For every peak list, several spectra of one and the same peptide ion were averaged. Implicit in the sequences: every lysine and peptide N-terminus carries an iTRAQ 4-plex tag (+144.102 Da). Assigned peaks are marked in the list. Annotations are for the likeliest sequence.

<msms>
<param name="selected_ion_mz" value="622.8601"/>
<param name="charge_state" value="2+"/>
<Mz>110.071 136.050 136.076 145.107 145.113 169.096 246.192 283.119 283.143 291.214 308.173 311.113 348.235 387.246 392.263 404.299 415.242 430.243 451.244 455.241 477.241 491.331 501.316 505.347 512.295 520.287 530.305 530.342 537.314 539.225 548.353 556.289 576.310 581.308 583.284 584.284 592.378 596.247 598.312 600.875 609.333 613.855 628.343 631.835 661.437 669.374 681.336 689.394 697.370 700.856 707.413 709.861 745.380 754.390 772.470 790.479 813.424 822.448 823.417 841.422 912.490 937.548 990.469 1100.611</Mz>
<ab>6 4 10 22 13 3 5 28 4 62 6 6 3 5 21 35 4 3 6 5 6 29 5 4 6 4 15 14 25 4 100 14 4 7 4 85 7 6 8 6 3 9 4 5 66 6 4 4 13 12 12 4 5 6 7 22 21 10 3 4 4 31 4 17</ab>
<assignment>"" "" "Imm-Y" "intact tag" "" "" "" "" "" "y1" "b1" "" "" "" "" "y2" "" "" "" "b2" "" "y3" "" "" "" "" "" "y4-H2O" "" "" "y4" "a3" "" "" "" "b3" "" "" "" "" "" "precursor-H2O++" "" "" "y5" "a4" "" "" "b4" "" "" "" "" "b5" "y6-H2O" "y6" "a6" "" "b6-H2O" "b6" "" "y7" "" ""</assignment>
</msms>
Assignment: YFEIGSLK
ID confidence: 99%
Next best: none
Modified residues: only the fixed ones; Molecular formula: C54[13C]6H93N11[15N]2O15; Matched intensity: 64%; Stretches of unproven order: none

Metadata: Species: Plasmodium falciparum. MS2 fragmentation method: HCD.